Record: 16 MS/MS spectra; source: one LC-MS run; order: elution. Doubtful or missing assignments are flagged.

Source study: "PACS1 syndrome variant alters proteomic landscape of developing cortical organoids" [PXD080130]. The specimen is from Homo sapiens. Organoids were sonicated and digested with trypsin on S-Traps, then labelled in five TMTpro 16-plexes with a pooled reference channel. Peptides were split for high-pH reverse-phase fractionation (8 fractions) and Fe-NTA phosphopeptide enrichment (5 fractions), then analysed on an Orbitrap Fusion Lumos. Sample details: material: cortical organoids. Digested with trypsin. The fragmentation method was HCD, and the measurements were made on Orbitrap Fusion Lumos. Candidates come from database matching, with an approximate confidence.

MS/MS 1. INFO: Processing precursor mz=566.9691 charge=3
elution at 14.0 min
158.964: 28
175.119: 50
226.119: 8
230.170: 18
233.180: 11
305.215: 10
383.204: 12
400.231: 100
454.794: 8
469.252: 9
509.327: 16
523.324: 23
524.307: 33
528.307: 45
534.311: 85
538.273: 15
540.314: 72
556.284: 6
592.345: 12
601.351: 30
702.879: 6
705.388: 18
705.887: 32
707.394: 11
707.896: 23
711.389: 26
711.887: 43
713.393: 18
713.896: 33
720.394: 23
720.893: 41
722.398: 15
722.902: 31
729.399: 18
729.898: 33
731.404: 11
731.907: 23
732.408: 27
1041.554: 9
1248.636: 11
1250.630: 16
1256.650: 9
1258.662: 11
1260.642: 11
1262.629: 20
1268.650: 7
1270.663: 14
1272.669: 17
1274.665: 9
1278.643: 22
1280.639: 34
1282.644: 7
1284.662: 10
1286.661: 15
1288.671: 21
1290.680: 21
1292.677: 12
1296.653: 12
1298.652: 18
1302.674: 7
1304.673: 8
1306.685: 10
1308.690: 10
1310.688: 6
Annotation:
y_1 +R 175.119
y_3 +PQ 400.231
b_4^2 454.794
b_5^2 +H 523.324
y_3-NH3 383.204
y_4-H3PO4 469.252
y_5-H3PO4 556.284
b_7-NH3 1282.644
b_7-H3PO4^2 601.351
b_9-H3PO4^2 713.896
precursor-H3PO4^3 534.311
cleaved tag 305.215
Shortlist:
- [+304.2071]-GK[+304.2071]GGHSS[+79.9663]PQR (prob. 0.95)

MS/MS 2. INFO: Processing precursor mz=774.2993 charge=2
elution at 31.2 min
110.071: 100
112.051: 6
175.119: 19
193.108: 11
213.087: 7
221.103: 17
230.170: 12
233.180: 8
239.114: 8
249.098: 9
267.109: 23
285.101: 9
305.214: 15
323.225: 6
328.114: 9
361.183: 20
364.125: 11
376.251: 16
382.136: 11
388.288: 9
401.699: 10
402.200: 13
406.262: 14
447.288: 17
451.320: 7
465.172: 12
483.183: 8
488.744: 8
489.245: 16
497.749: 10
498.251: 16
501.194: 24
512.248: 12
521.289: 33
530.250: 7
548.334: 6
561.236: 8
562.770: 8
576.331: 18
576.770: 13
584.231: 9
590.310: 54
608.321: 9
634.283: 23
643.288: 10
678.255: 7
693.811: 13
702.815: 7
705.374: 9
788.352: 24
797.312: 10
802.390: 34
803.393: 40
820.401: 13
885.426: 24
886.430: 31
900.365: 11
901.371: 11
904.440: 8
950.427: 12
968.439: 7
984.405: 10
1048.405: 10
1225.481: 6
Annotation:
y_4 501.194
y_6^2 +DM[+15.9949] 382.136
b_1 +[+304.2071]-T 406.262
b_2 +D 521.289
b_5 +S[+79.9663]PD 900.365
y_4-H2O 483.183
y_5-CH4SO 584.231
y_8-H3PO4^2 465.172
b_3-H3PO4 590.310
b_5-H3PO4 802.390
immonium H 110.071
cleaved tag 305.214
b_5 iso1 901.371
Shortlist:
- [+304.2071]-TDS[+79.9663]PDM[+15.9949]HEDT (prob. 0.98)

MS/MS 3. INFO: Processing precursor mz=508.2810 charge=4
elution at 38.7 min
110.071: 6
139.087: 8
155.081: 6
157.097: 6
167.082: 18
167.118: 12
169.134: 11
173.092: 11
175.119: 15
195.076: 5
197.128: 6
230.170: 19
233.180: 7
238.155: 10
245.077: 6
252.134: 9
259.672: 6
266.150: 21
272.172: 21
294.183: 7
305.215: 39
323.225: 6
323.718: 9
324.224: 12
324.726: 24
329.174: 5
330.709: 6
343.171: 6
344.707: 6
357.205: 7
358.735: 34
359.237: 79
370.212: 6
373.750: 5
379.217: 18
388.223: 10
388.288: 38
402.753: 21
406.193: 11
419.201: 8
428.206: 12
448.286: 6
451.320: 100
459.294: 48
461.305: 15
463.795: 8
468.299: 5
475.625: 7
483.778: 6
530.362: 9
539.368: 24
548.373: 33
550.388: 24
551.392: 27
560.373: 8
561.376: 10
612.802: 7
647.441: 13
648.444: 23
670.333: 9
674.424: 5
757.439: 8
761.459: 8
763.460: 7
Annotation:
y_1 +K[+304.2071] 451.320
y_2 +P 548.373
y_4^2 +PK[+304.2071] 539.368
b_2^2 +[+304.2071]-GR 259.672
b_3^2 +S[+79.9663] 343.171
y_2-H2O 530.362
b_3-H3PO4^2 294.183
b_4-H3PO4^2 344.707
b_5-H3PO4^2 428.206
cleaved tag 305.215
Shortlist:
- [+304.2071]-GRS[+79.9663]TS[+79.9663]PK[+304.2071]PK[+304.2071] (prob. 0.90)

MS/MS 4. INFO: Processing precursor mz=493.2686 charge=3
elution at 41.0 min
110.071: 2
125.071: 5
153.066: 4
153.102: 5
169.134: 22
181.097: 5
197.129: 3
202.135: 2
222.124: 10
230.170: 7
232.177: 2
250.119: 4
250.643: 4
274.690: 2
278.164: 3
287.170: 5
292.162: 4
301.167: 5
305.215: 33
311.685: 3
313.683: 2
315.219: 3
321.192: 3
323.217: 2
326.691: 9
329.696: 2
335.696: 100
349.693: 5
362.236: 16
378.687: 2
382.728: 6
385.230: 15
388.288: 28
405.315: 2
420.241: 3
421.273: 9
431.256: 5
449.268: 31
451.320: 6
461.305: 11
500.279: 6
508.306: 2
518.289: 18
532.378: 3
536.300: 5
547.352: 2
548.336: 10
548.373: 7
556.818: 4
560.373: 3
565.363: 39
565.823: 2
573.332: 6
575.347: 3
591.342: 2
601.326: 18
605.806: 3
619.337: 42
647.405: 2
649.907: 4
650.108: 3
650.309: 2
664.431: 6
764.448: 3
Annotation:
y_2 +K[+304.2071]N 565.363
y_3 +V 664.431
b_1 +[+304.2071]-G 362.236
b_2 +S 449.268
b_3 +S 536.300
y_2-H2O 547.352
y_2-NH3 548.336
y_3-NH3 647.405
b_2-H2O 431.256
b_3-H2O 518.289
b_4-H3PO4 619.337
a_2 421.273
a_3 508.306
cleaved tag 305.215
Shortlist:
- [+304.2071]-GSST[+79.9663]PVK[+304.2071]N (prob. 0.98)

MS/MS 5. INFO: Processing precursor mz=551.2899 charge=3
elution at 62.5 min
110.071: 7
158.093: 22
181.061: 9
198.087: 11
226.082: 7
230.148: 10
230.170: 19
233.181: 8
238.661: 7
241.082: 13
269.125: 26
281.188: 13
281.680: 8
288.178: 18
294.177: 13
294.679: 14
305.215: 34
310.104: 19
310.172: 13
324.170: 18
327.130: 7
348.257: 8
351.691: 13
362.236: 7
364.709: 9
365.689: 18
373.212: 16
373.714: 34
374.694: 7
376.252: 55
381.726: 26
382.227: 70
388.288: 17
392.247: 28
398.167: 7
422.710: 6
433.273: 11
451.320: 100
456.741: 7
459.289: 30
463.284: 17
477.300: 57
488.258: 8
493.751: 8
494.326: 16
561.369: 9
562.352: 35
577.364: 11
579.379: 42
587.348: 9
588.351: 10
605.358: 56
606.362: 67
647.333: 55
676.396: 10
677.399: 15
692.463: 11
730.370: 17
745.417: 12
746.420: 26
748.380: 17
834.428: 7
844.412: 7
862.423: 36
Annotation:
y_1 +K[+304.2071] 451.320
y_2 +Q 579.379
y_3 +L 692.463
b_1 +[+304.2071]-S 392.247
b_2 +A 463.284
y_2-H2O 561.369
y_2-NH3 562.352
y_2-NH3^2 281.680
b_4-H3PO4 647.333
b_5-H3PO4 748.380
b_6-H3PO4 862.423
cleaved tag 305.215
Shortlist:
- [+304.2071]-SAS[+79.9663]DTNLQK[+304.2071] (prob. 0.95)

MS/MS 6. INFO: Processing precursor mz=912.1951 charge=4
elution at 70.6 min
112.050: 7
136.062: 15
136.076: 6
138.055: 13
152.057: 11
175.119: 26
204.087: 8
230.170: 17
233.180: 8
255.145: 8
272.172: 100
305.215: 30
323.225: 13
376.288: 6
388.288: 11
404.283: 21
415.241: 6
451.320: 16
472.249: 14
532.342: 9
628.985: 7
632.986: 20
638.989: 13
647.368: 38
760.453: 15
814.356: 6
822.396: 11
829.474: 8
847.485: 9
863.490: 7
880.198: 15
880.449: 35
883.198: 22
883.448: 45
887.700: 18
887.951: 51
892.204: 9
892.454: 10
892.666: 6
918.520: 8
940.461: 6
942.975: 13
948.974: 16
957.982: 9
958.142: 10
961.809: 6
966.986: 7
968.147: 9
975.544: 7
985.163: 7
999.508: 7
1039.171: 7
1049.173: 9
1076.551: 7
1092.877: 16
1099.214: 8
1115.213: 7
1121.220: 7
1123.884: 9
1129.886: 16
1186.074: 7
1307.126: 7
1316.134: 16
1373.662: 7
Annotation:
y_1 +R 175.119
y_2 +P 272.172
b_1 +[+304.2071]-V 404.283
b_2 +Q 532.342
b_3 +D 647.368
b_4 +L 760.453
b_5 +S 847.485
b_6 +A 918.520
b_7 +G 975.544
y_2-NH3 255.145
y_19-H3PO4^2 957.982
b_5-H2O 829.474
a_1 376.288
precursor-H3PO4^4 887.700
cleaved tag 305.215
precursor-H3PO4^4 iso1 887.951
Shortlist:
- [+304.2071]-VQDLSAGGQGSLTDSGPERRPEGPGAQAPSS[+79.9663]PR (prob. 0.70)
- [+304.2071]-VQDLSAGGQGS[+79.9663]LTDSGPERRPEGPGAQAPSSPR (prob. 0.05)
- [+304.2071]-VQDLSAGGQGSLTDSGPERRPEGPGAQAPS[+79.9663]SPR (prob. 0.05)
- another sequence or form (prob. 0.20)
The site of the modification is ambiguous.

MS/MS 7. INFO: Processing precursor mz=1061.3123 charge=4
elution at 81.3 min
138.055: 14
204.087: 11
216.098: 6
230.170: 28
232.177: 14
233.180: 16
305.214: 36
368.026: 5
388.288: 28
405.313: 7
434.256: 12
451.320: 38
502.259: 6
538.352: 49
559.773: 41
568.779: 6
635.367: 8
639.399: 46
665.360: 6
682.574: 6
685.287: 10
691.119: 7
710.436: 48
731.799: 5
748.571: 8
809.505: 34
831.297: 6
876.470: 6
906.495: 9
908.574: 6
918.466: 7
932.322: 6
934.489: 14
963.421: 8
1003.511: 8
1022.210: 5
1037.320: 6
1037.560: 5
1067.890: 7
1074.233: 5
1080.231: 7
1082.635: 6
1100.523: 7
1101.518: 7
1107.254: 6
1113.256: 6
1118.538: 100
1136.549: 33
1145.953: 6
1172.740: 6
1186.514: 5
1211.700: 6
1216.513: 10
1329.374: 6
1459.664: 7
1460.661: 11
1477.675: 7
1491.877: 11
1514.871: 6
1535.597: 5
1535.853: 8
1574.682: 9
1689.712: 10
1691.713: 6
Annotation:
y_1 +K[+304.2071] 451.320
y_2 +S 538.352
y_3 +T 639.399
y_4 +A 710.436
y_5 +V 809.505
y_6 +V 908.574
y_8 +SS 1082.635
y_12 1491.877
b_1 +[+304.2071]-E 434.256
b_5 934.489
b_7 +S[+79.9663]D 1216.513
b_6-H3PO4 1003.511
b_6-H3PO4^2 502.259
b_7-H3PO4 1118.538
b_7-H3PO4^2 559.773
b_10-H3PO4 1459.664
b_11-H3PO4 1574.682
b_12-H3PO4 1689.712
a_5 906.495
internal QS 216.098
cleaved tag 305.214
b_10-H3PO4 iso1 1460.661
Shortlist:
- [+304.2071]-ESRQES[+79.9663]DPEDDDVK[+304.2071]K[+304.2071]PALQSSVVATSK[+304.2071] (prob. 0.95)

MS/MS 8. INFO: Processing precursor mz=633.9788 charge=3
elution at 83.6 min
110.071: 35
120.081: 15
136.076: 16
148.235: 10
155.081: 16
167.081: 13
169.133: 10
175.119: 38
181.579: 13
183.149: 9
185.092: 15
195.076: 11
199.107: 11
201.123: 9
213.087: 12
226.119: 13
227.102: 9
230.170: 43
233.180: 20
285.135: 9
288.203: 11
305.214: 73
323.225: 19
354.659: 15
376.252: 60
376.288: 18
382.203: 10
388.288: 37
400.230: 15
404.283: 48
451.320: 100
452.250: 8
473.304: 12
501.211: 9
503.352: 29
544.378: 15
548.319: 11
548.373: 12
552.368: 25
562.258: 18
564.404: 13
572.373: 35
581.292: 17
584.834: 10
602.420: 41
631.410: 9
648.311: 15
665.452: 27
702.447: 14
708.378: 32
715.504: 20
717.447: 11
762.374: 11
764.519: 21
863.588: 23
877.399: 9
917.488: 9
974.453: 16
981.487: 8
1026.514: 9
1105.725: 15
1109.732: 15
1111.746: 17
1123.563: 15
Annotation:
y_1 +R 175.119
y_3 +PQ 400.230
b_1 +[+304.2071]-M[+15.9949] 452.250
b_2 +E 581.292
b_6 981.487
y_6-H3PO4 708.378
b_6-CH4SO 917.488
cleaved tag 305.214
Shortlist:
- [+304.2071]-M[+15.9949]EISAELPQT[+79.9663]PQR (prob. 0.65)
- another sequence or form (prob. 0.35)

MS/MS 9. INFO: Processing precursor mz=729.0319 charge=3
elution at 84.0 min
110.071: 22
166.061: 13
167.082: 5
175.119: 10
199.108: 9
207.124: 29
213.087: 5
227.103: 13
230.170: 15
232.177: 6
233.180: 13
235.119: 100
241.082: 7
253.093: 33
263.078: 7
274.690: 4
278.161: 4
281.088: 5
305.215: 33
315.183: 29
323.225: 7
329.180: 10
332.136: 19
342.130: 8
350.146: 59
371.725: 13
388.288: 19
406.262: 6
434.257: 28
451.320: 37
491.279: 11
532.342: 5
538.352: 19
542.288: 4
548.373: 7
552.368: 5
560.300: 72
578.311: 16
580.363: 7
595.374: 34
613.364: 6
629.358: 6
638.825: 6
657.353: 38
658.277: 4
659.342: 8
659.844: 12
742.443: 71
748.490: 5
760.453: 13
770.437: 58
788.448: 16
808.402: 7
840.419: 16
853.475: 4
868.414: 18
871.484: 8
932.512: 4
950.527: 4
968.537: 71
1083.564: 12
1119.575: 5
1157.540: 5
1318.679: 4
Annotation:
y_1 +K[+304.2071] 451.320
y_2 +S 538.352
y_3 +G 595.374
y_4 +F 742.443
y_4^2 371.725
y_5 +E 871.484
y_6 +P 968.537
y_7 +D 1083.564
y_7^2 542.288
y_9^2 +PH 659.342
b_1 +[+304.2071]-E 434.257
b_2 +G 491.279
b_3 +S[+79.9663] 658.277
b_5 +PI 868.414
y_5-H2O 853.475
y_6-H2O 950.527
b_3-H3PO4 560.300
b_4-H3PO4 657.353
b_5-H3PO4 770.437
b_8-H3PO4 1119.575
a_1 406.262
a_5 840.419
internal PE-CO 199.108
internal PH-CO 207.124
internal DP 213.087
internal PE 227.103
internal PH 235.119
internal HD 253.093
internal DPE 342.130
internal PHD 350.146
immonium H 110.071
cleaved tag 305.215
y_9^2 iso1 659.844
Shortlist:
- [+304.2071]-EGS[+79.9663]PIPHDPEFGSK[+304.2071] (prob. 0.99)

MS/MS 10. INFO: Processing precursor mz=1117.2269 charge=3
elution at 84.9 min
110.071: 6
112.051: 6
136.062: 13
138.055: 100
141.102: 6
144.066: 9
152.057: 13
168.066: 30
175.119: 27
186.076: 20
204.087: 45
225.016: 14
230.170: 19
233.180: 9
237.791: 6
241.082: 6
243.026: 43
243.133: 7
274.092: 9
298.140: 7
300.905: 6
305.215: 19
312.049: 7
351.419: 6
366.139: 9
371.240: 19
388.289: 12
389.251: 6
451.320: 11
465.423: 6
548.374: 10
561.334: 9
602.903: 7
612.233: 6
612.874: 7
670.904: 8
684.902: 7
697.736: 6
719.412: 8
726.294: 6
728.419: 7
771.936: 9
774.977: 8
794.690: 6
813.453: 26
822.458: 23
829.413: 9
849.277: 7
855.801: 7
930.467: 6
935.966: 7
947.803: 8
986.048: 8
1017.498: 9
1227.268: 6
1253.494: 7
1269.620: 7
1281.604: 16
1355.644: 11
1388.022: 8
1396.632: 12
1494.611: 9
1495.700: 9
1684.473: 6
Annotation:
y_1 +R 175.119
y_3 +PV 371.240
y_14 1494.611
b_6^2 612.874
b_8^2 +GS 684.902
b_9^2 +S 728.419
b_10^2 +S 771.936
b_11^2 +T 822.458
b_14^2 +LVD 986.048
y_9-H3PO4 829.413
y_10-H3PO4 930.467
y_11-H3PO4 1017.498
y_13-H3PO4 1281.604
y_14-H3PO4 1396.632
y_15-H3PO4 1495.700
b_9-H2O^2 719.412
b_11-H2O^2 813.453
cleaved tag 305.215
Shortlist:
- [+304.2071]-K[+304.2071]VTGTEGSSSTLVDYTSTSSTGGS[+79.9663]PVR (prob. 0.50)
- [+304.2071]-K[+304.2071]VTGTEGSSSTLVDYTSTSS[+79.9663]TGGSPVR (prob. 0.20)
- [+304.2071]-K[+304.2071]VTGTEGSSSTLVDYTSTS[+79.9663]STGGSPVR (prob. 0.15)
- [+304.2071]-K[+304.2071]VTGTEGSSSTLVDYTSTSST[+79.9663]GGSPVR (prob. 0.10)
The site of the modification is ambiguous.

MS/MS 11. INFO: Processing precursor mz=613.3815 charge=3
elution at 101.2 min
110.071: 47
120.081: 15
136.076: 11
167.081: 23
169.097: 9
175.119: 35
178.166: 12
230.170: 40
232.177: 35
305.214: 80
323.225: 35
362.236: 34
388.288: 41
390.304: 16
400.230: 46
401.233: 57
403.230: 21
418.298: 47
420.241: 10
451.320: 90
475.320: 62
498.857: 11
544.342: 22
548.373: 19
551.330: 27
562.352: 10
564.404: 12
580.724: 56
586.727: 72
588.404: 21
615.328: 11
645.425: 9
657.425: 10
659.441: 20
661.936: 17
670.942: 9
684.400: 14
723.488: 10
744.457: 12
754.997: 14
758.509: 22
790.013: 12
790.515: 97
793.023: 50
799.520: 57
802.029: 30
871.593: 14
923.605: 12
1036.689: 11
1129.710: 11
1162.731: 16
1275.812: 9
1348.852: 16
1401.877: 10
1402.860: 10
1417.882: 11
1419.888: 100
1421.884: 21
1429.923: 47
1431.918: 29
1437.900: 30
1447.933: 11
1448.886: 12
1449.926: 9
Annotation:
y_1 +K[+304.2071] 451.320
y_3^2 +LK[+304.2071] 498.857
b_1 +[+304.2071]-L 418.298
b_2 +G 475.320
b_3 +S 562.352
y_7-H3PO4^2 661.936
b_3-H2O 544.342
b_4-H2O 657.425
b_5-H3PO4 744.457
b_7-H3PO4^2 645.425
a_1 390.304
precursor-H3PO4^3 580.724
cleaved tag 305.214
Shortlist:
- [+304.2071]-LGSLS[+79.9663]LK[+304.2071]K[+304.2071] (prob. 0.90)
- [+304.2071]-LGS[+79.9663]LSLK[+304.2071]K[+304.2071] (prob. 0.10)
The site of the modification is ambiguous.

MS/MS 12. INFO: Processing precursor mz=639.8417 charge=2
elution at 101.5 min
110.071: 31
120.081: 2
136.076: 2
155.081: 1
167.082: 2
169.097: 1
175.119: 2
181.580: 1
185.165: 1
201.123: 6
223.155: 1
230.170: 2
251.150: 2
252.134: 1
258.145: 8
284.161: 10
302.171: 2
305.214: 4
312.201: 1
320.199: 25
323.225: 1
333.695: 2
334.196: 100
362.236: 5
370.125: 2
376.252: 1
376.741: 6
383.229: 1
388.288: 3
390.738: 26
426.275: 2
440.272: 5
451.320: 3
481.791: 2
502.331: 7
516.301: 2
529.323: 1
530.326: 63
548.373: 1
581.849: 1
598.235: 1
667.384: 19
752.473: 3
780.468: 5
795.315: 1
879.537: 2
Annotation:
b_1 +[+304.2071]-G 362.236
b_3 +PA 530.326
b_4 +H 667.384
b_4^2 334.196
b_5 +L 780.468
b_5^2 390.738
b_6 +V 879.537
b_6^2 440.272
y_2-H3PO4 201.123
y_3-H3PO4 302.171
b_7-H2O^2 481.791
a_3 502.331
a_5 752.473
internal PA 169.097
internal HL-CO 223.155
internal HL 251.150
immonium H 110.071
cleaved tag 305.214
Shortlist:
- [+304.2071]-GPAHLVTS[+79.9663]L (prob. 0.65)
- [+304.2071]-GPAHLVT[+79.9663]SL (prob. 0.30)
The site of the modification is ambiguous.

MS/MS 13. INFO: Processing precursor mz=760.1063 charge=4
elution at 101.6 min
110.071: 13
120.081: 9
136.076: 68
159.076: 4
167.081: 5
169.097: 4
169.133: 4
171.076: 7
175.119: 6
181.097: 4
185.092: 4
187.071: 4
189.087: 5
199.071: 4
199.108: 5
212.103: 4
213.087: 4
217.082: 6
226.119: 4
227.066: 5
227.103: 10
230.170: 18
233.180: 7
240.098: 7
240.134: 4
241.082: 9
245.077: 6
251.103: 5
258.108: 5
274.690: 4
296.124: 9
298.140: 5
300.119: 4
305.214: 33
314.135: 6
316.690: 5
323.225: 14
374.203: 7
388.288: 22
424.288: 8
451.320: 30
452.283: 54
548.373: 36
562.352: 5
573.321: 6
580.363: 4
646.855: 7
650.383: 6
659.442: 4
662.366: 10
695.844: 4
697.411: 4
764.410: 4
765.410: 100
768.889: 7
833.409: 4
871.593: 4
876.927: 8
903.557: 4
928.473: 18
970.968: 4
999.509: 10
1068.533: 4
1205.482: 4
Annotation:
y_1 +K[+304.2071] 451.320
y_2 +P 548.373
y_2^2 274.690
y_9^2 695.844
b_1 +[+304.2071]-F 452.283
b_3 +PT 650.383
b_4 +D 765.410
b_5 +Y 928.473
b_6 +A 999.509
y_8-H3PO4^2 573.321
y_9-H3PO4^2 646.855
y_11-H3PO4^2 768.889
y_12-H3PO4^2 833.409
y_13-H3PO4^2 876.927
y_15-H3PO4^2 970.968
b_7-H2O 1068.533
a_1 424.288
internal AS 159.076
internal ST-H2O 171.076
internal PT-H2O 181.097
internal ST 189.087
internal TD-H2O 199.071
internal PT 199.108
internal TD 217.082
internal ED-H2O 227.066
internal ED 245.077
internal PTD-H2O 296.124
internal PTD 314.135
immonium F 120.081
immonium Y 136.076
cleaved tag 305.214
Shortlist:
- [+304.2071]-FPTDYASTSEDEFGSNRNS[+79.9663]PK[+304.2071] (prob. 0.80)
- [+304.2071]-FPTDYASTSEDEFGS[+79.9663]NRNSPK[+304.2071] (prob. 0.15)
The site of the modification is ambiguous.

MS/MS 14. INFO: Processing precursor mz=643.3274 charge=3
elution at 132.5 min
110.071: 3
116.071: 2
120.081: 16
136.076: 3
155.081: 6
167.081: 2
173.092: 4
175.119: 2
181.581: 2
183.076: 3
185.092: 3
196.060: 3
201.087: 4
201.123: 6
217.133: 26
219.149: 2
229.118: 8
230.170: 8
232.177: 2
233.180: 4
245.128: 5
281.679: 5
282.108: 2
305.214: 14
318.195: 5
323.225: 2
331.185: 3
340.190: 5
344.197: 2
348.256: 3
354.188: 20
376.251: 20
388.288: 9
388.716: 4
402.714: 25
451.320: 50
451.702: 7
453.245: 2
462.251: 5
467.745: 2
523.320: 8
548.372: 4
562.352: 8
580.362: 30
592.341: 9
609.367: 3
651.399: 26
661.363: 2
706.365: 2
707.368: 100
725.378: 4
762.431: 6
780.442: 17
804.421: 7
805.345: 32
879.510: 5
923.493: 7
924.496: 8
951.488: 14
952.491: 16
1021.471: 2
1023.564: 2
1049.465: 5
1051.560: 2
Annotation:
y_1 +K[+304.2071] 451.320
y_2 +E 580.362
y_3 +A 651.399
y_4 +E 780.442
y_5 +V 879.510
b_1 +[+304.2071]-A 376.251
b_2 +F 523.320
b_4 +S[+79.9663]D 805.345
b_6 +PF 1049.465
y_2-H2O 562.352
y_2-H2O^2 281.679
y_4-H2O 762.431
b_3-H3PO4 592.341
b_4-H3PO4 707.368
b_5-H3PO4 804.421
b_6-H3PO4 951.488
a_1 348.256
a_6 1021.471
internal EA-CO 173.092
internal EA-H2O 183.076
internal EA 201.087
internal VE-CO 201.123
internal PF-CO 217.133
internal VE 229.118
internal PF 245.128
internal PFV 344.197
immonium F 120.081
cleaved tag 305.214
b_6-H3PO4 iso1 952.491
Shortlist:
- [+304.2071]-AFS[+79.9663]DPFVEAEK[+304.2071] (prob. 0.99)

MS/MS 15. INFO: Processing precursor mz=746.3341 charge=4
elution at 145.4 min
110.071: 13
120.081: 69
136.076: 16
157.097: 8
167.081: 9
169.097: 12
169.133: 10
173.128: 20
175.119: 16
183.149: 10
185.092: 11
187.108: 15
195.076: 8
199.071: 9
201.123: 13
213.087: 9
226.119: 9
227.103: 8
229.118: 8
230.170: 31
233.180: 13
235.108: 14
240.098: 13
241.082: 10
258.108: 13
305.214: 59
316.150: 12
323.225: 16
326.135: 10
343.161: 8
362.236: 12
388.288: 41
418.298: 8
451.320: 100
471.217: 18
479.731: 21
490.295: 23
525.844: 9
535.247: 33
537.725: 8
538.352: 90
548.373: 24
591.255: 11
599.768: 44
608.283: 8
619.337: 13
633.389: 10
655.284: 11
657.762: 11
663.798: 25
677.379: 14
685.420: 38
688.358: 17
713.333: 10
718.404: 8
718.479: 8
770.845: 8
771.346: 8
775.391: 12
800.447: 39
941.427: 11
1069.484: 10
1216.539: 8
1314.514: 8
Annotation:
y_1 +K[+304.2071] 451.320
y_2 +S 538.352
y_3 +F 685.420
y_4 +D 800.447
b_1 +[+304.2071]-G 362.236
b_2 +Q 490.295
b_3 +E 619.337
b_4-H3PO4 688.358
b_5-H3PO4 775.391
b_9-H3PO4 1314.514
internal VES 316.150
internal QVD 343.161
immonium F 120.081
cleaved tag 305.214
Shortlist:
- [+304.2071]-GQES[+79.9663]SS[+79.9663]DQEQVDVESIDFSK[+304.2071] (prob. 0.70)
- [+304.2071]-GQESS[+79.9663]S[+79.9663]DQEQVDVESIDFSK[+304.2071] (prob. 0.25)
The site of the modification is ambiguous.

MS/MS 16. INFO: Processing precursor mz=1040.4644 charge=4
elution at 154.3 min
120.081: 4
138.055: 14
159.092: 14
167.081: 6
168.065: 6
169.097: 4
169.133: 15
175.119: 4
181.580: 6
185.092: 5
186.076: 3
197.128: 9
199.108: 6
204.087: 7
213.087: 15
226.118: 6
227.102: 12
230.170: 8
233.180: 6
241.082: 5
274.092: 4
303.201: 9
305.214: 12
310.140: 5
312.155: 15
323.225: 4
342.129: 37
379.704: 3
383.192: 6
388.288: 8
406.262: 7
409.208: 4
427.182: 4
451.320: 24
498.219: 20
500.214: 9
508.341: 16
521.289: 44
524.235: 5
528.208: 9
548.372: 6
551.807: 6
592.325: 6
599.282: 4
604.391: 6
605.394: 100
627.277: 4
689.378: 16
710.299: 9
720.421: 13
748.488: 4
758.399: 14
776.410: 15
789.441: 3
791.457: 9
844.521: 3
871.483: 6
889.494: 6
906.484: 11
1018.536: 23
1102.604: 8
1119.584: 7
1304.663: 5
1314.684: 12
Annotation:
y_1 +K[+304.2071] 451.320
y_2 +G 508.341
y_3 +P 605.394
y_3^2 303.201
y_4 +D 720.421
y_5 +A 791.457
y_6 +D 906.484
y_8 +PV 1102.604
y_8^2 551.807
y_10 +PD 1314.684
b_1 +[+304.2071]-T 406.262
b_2 +D 521.289
b_4 +PA 689.378
b_5 +S 776.410
b_6 +L 889.494
b_7 +E 1018.536
b_8 +T 1119.584
b_10 +GQ 1304.663
b_5-H2O 758.399
b_6-H2O 871.483
internal PA 169.097
internal VP-CO 169.133
internal DP-CO 185.092
internal VP 197.128
internal EP-CO 199.108
internal DP 213.087
internal EP 227.102
internal PDP 310.140
internal VPD 312.155
internal PED 342.129
internal PVDA 383.192
internal VPDP 409.208
internal DPVD 427.182
internal PVDAD 498.219
internal PDPVD 524.235
internal PEDW 528.208
internal PEDWV 627.277
immonium W 159.092
cleaved tag 305.214
Shortlist:
- [+304.2071]-TDPASLETGQDS[+79.9663]EDDSGEPEDWVPDPVDADPGK[+304.2071] (prob. 0.55)
- [+304.2071]-TDPASLETGQDSEDDS[+79.9663]GEPEDWVPDPVDADPGK[+304.2071] (prob. 0.40)
The site of the modification is ambiguous.